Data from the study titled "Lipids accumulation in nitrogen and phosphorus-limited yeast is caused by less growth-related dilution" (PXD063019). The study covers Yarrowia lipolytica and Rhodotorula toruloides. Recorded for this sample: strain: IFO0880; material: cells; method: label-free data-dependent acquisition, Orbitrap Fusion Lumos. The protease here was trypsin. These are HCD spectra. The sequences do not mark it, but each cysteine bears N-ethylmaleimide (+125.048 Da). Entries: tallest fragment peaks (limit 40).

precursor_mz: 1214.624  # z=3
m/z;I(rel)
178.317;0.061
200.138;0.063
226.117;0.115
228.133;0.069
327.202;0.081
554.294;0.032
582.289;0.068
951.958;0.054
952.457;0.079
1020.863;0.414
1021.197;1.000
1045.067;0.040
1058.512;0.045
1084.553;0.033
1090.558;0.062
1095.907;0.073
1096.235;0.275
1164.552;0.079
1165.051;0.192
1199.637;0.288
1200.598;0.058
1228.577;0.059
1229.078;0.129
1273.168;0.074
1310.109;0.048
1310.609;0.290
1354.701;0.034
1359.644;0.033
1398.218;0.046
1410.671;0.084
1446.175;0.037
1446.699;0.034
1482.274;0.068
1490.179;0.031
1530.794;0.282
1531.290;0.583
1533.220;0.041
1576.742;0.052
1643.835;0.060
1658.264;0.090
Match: EGGLPQPPASYFPPDASTSTPRPATPTPAAPLTPVR
Est. probability: 60%
Neutral mass: 3640.850 Da
Fragment annotation: 1531.290 [y30++ iso1], 1199.637 [y24++], 1530.794 [y30++], 1273.168 [y25++], 228.133 [y4-NH3++], 582.289 [b6+], 1482.274 [y29++], 1398.218 [y27++], 1045.067 [y21++], 1354.701 [y26++], 554.294 [a6+]